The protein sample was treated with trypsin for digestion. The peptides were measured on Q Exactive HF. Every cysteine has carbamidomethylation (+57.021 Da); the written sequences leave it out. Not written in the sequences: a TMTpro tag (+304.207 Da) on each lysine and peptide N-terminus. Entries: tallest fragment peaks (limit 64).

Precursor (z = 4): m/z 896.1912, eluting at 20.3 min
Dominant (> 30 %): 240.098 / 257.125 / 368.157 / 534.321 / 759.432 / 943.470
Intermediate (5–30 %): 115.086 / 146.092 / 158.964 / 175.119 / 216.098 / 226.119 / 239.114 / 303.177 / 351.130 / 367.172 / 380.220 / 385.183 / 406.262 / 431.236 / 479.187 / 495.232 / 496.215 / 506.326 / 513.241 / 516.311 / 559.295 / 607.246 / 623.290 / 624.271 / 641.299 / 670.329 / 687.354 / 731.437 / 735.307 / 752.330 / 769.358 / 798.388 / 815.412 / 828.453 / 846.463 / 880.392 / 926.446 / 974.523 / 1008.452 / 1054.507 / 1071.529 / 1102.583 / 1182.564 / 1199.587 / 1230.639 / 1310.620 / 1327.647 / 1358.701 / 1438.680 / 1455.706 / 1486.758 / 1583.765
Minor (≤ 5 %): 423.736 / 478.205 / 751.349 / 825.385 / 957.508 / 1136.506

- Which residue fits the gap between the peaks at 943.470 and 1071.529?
  Gap: 128.059 | Match: glutamine (Q) | Residue mass: 128.059

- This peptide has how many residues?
  Residues: 26.

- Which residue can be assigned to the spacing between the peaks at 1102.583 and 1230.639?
  The gap equals 128.056 and corresponds to glutamine (Q), which has a residue mass of 128.059.

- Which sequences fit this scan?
  TQPQSQQQQQQQQQQQQQQQQQQQQR
Certainty: 0.99

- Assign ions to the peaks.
  175.119 y1, 216.098 int. QS, 226.119 int. QP, 257.125 int. QQ, 303.177 y2, 385.183 int. QQQ, 406.262 b1, 431.236 y3, 506.326 a2, 513.241 int. QQQQ, 516.311 b2-H2O, 534.321 b2, 559.295 y4, 670.329 y5-NH3, 687.354 y5, 731.437 a4, 759.432 b4, 798.388 y6-NH3, 815.412 y6, 828.453 b5-H2O, 846.463 b5, 926.446 y7-NH3, 943.470 y7, 974.523 b6, 1054.507 y8-NH3, 1071.529 y8, 1102.583 b7, 1182.564 y9-NH3, 1199.587 y9, 1230.639 b8, 1310.620 y10-NH3, 1327.647 y10, 1358.701 b9, 1438.680 y11-NH3, 1455.706 y11, 1486.758 b10, 1583.765 y12